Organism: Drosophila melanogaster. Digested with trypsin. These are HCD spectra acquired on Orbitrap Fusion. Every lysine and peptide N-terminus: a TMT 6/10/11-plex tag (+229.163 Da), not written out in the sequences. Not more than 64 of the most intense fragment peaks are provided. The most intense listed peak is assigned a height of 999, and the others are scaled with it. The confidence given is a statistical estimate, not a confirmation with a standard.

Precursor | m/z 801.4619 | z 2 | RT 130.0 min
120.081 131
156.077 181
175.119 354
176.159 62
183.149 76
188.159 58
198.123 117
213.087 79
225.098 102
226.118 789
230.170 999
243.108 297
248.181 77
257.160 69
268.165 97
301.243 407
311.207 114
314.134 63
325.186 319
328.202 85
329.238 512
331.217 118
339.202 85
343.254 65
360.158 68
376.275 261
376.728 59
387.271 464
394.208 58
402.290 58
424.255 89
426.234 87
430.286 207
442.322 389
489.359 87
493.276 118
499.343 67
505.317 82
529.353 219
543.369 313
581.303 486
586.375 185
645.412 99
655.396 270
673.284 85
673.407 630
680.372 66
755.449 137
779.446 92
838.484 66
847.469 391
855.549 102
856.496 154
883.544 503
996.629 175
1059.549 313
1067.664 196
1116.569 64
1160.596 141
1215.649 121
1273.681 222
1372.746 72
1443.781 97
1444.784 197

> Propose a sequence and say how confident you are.
VLTPDTLMDLVR
Probability correct: 99%

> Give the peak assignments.
175.119 y1, 230.170 intact tag, 257.160 y2-NH3, 301.243 a1, 314.134 internal TPD, 329.238 b1, 360.158 internal LMD, 387.271 y3, 442.322 b2, 543.369 b3, 673.284 internal PDTLMD, 755.449 b5, 838.484 b6-H2O, 847.469 y7, 856.496 b6, 1059.549 y9, 1160.596 y10, 1215.649 b9, 1273.681 y11

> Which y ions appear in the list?
y1, y3, y7, y9, y10 and y11.

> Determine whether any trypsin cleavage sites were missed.
None present.

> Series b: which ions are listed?
b1, b2, b3, b5, b6 and b9.